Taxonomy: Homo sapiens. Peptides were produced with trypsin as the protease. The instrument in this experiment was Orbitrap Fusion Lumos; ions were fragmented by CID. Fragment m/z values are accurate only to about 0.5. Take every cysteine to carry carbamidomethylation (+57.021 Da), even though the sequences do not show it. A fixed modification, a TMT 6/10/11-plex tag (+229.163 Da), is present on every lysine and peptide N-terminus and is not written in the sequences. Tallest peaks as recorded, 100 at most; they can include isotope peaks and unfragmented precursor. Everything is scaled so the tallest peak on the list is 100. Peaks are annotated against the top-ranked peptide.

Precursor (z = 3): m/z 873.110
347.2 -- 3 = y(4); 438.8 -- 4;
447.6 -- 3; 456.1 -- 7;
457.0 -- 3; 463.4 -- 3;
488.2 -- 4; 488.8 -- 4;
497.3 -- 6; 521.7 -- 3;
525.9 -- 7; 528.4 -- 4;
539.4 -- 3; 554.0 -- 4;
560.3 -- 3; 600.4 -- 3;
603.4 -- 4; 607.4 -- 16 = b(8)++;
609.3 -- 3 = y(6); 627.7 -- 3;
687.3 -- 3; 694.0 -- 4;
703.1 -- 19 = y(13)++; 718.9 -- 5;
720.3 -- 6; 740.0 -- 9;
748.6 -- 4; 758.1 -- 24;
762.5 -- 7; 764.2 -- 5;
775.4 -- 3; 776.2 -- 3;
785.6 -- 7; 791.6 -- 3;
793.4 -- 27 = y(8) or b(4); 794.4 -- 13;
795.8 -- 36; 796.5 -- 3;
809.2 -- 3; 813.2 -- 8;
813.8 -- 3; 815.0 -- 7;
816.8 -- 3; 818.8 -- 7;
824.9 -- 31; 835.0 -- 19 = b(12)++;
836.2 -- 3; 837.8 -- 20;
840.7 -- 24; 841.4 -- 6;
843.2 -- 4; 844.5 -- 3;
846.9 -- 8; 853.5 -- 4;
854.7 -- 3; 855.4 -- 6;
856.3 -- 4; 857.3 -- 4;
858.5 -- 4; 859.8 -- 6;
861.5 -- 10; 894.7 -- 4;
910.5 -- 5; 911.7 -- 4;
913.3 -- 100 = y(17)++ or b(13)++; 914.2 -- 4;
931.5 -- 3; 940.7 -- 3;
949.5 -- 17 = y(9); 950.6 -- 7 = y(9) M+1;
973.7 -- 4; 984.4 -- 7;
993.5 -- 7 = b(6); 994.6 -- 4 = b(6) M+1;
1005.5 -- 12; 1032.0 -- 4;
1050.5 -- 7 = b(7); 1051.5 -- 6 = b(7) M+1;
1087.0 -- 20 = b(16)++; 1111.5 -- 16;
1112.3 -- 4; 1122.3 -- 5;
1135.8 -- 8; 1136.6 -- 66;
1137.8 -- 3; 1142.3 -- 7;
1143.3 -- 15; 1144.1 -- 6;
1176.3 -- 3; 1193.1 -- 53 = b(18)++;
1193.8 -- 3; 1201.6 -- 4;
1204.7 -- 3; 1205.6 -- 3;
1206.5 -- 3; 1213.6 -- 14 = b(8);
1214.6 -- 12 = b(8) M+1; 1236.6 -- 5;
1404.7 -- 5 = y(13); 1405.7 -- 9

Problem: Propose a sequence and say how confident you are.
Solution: QFCQTVGYPCVVRPSYVLSGA
P(correct): 99%
Could also be: none found

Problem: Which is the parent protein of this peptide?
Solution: Multifunctional protein CAD (CAD, P27708), residues 1076 to 1096.

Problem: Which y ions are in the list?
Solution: y4, y6, y9 and y13.

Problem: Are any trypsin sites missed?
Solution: No.

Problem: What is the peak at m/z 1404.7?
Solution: The annotation at m/z 1404.7 is y(13), which stands for the last 13 residues (PCVVRPSYVLSGA), charge 1+.